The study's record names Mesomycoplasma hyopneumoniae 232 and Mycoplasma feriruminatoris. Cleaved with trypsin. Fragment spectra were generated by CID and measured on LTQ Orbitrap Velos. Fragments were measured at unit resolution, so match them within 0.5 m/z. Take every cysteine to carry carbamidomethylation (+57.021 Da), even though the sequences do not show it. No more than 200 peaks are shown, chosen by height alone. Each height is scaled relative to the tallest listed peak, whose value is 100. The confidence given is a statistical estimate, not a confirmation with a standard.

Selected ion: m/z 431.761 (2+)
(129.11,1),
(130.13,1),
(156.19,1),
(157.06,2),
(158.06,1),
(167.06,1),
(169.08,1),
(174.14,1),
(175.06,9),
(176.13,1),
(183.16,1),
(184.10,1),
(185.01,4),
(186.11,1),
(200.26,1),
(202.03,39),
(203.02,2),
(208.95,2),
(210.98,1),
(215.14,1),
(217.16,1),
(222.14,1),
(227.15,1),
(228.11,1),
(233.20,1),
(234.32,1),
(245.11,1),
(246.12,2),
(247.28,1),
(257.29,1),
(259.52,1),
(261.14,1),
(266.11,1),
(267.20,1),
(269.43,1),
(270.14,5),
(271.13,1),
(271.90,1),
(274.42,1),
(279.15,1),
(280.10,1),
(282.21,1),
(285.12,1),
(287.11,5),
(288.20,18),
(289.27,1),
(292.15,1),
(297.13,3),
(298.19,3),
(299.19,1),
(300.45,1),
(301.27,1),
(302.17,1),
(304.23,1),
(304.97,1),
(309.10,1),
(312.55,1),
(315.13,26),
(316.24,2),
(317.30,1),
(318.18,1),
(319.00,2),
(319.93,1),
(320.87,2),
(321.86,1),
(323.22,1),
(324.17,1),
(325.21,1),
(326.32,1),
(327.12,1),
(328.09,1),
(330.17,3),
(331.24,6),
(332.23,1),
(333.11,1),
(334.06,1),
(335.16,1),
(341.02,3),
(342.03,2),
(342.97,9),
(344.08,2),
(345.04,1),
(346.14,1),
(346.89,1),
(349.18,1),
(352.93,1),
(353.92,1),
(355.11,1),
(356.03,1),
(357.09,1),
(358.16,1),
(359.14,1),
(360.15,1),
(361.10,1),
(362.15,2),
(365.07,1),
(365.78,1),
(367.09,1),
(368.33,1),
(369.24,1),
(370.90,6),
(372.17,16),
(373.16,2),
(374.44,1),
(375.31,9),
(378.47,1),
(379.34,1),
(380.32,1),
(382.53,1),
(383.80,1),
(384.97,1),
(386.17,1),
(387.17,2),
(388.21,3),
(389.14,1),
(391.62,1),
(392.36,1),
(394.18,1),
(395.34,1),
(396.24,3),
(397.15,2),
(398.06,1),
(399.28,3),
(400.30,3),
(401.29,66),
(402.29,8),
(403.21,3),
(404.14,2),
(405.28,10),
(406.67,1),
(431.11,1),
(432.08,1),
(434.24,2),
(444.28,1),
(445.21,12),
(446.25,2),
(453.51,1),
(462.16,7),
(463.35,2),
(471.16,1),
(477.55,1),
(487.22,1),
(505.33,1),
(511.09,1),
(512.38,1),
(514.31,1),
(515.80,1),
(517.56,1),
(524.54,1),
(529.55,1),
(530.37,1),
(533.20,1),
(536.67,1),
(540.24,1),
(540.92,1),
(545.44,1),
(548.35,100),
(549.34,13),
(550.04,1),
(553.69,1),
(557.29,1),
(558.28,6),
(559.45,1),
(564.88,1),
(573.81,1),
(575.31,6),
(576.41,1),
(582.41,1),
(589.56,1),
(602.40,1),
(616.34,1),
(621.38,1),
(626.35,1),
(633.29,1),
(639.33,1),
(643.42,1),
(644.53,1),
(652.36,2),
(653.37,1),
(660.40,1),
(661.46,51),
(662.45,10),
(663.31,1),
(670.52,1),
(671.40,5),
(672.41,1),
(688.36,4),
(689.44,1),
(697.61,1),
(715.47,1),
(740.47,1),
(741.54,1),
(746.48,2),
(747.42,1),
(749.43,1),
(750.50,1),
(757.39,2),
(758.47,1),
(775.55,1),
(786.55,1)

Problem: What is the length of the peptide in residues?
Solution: It has 7 residues.

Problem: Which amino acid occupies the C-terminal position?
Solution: Arginine, written R.

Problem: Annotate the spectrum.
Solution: 175.06: y1 +R, 288.20: y2 +L, 401.29: y3 +L, 548.35: y4 +F, 661.46: y5 +L, 331.24: y5(2+), 388.21: y6(2+) +N, 202.03: b2 +SN, 315.13: b3 +L, 462.16: b4 +F, 575.31: b5 +L, 688.36: b6 +L, 157.06: y1-H2O, 270.14: y2-H2O, 185.01: b2-NH3, 297.13: b3-H2O, 445.21: b4-NH3, 558.28: b5-NH3, 671.40: b6-NH3, 287.11: a3, 402.29: y3+i, 446.25: b4-NH3+i, 463.35: b4+i, 549.34: y4+i, 559.45: b5-NH3+i, 576.41: b5+i, 662.45: y5+i, 672.41: b6-NH3+i, 689.44: b6+i

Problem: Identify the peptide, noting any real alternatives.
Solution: SNLFLLR
Confidence: 99%

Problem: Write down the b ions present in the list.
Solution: b2, b3, b4, b5 and b6.

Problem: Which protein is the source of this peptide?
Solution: Tyrosine--tRNA ligase (tyrS, Q601Y5, Mesomycoplasma hyopneumoniae), residues 396 to 402.

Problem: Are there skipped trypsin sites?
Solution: Missed sites: 0.